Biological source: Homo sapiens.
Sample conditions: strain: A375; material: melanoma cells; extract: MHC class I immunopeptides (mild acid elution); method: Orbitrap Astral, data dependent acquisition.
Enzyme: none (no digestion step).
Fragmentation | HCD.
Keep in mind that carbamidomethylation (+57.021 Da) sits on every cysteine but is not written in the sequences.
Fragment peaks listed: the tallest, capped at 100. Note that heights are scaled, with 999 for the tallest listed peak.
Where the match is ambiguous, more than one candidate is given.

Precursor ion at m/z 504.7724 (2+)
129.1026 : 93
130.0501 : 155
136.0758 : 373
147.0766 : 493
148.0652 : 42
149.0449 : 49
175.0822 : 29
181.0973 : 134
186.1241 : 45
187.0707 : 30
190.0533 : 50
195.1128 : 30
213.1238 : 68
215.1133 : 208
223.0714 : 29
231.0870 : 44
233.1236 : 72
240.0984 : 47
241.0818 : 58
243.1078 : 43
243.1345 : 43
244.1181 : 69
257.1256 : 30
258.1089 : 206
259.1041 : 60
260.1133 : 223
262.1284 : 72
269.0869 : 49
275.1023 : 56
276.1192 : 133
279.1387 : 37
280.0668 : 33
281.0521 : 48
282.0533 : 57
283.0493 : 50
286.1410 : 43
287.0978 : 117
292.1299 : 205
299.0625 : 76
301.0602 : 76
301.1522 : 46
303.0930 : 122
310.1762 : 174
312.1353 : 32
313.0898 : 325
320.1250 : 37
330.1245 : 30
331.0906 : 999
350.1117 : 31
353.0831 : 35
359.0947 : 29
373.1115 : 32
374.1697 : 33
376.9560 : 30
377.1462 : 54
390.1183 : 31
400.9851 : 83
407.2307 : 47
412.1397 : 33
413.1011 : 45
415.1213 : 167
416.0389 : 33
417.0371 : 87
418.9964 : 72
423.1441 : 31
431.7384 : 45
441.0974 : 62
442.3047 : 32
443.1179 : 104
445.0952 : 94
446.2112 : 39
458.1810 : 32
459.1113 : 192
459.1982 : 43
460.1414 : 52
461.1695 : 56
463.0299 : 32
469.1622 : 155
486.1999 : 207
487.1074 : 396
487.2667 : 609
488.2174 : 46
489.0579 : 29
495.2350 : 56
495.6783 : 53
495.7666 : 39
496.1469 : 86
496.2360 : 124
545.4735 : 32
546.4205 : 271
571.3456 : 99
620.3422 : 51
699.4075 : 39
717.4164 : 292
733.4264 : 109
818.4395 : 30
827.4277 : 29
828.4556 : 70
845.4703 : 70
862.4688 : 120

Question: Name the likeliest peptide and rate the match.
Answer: YQKSLLEQ 99%

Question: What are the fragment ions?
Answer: 130.0501 is y1-NH3; 136.0758 is imm Y; 147.0766 is y1; 258.1089 is y2-H2O; 275.1023 is b2-NH3; 276.1192 is y2; 292.1299 is b2; 431.7384 is b7²⁺; 442.3047 is int KSLL; 495.7666 is parent-H2O²⁺; 620.3422 is b5; 699.4075 is y6-H2O; 717.4164 is y6; 733.4264 is b6; 828.4556 is y7-NH3; 845.4703 is y7; 862.4688 is b7

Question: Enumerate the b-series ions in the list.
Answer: b2, b5, b6 and b7.

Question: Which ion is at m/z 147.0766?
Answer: Assignment for m/z 147.0766: y1, i.e. the last residue (Q), charge 1+.